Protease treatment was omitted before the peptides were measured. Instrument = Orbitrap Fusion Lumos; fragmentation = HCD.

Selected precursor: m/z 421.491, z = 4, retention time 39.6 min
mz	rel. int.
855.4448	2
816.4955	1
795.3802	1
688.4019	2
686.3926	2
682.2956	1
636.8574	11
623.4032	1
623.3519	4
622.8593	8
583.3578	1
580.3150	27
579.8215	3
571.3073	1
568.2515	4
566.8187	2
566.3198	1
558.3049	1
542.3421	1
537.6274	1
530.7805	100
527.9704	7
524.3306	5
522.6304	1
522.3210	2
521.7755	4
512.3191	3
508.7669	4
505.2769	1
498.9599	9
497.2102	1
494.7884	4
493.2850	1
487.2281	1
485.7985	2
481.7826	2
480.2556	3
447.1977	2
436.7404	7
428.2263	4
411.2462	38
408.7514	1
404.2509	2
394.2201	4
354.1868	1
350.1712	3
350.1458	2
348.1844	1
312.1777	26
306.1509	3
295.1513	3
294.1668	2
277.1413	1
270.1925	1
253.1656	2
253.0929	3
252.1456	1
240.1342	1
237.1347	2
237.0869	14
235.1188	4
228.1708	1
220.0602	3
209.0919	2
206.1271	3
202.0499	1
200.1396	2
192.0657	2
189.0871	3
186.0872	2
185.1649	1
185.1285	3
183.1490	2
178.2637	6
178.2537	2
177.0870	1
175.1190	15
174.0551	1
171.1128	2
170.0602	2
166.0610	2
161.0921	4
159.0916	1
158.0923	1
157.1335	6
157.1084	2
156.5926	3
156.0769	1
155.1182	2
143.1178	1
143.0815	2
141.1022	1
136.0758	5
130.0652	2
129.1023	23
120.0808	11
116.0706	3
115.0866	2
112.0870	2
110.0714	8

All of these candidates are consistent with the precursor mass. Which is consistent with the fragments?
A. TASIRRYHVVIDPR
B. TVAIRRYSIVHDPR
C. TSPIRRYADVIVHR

C, which is TSPIRRYADVIVHR. Count the b and y ions that match: 2 for A, 2 for B and 15 for C.

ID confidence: confident
Peak annotations: [(530.7805, "b9++"), (411.2462, "y3"), (580.3150, "b10++"), (312.1777, "y2"), (175.1190, "y1"), (636.8574, "b11++"), (498.9599, "y12+++"), (110.0714, "immonium H"), (527.9704, "y13+++"), (524.3306, "y4"), (136.0758, "immonium Y"), (521.7755, "b9-H2O++"), (161.0921, "a2"), (394.2201, "y3-NH3"), (206.1271, "y3++"), (189.0871, "b2"), (156.5926, "y2++"), (295.1513, "y2-NH3"), (237.1347, "int VH"), (294.1668, "y2-H2O"), (686.3926, "b12++"), (157.1084, "y1-H2O"), (112.0870, "immonium R-NH3"), (623.4032, "y5"), (571.3073, "b10-H2O++"), (270.1925, "int IR"), (158.0923, "y1-NH3"), (354.1868, "b9+++")]